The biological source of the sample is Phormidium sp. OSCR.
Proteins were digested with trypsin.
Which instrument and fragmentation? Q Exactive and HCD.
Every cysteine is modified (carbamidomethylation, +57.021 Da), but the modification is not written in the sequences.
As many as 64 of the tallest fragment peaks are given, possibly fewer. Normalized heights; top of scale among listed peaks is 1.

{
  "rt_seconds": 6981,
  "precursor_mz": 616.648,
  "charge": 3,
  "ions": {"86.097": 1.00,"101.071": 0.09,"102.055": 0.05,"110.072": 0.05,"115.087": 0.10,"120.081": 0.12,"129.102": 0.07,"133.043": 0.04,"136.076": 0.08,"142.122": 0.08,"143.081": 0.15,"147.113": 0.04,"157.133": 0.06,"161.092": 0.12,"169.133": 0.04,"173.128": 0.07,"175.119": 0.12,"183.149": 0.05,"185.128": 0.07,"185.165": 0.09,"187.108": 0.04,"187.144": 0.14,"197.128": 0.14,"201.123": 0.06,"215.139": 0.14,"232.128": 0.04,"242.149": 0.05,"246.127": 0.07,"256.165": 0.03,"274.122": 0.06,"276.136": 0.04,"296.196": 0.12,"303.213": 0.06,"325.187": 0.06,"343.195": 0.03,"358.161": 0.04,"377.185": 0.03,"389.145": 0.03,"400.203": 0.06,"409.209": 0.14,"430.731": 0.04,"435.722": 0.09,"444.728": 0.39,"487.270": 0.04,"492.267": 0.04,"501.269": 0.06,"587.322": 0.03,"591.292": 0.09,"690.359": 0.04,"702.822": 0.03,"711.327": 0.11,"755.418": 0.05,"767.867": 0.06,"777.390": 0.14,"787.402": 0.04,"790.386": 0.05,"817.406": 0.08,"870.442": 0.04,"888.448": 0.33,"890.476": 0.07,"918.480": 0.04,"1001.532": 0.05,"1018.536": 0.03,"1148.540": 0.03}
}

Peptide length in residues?
15 residues.

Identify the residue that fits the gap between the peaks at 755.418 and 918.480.
Difference 163.062, in line with tyrosine (Y) (residue mass 163.063).

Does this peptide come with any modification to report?
Nope.

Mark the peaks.
immonium L/I at 86.10, immonium H at 110.07, y1-H2O at 129.10, immonium C(cam) at 133.04, immonium Y at 136.08, y1 at 147.11, a2 at 187.14, b2-H2O at 197.13, b2 at 215.14, b3-H2O at 296.20, y2 at 303.21, b5 at 587.32, y11-NH3++ at 702.82, y11++ at 711.33, y6 at 755.42, y12++ at 767.87, y13++ at 817.41, y7 at 918.48, y9 at 1148.54

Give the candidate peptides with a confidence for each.
LTVICLDDYHSLDRK
Probability: 0.99

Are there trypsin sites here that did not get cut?
1 missed: after R14.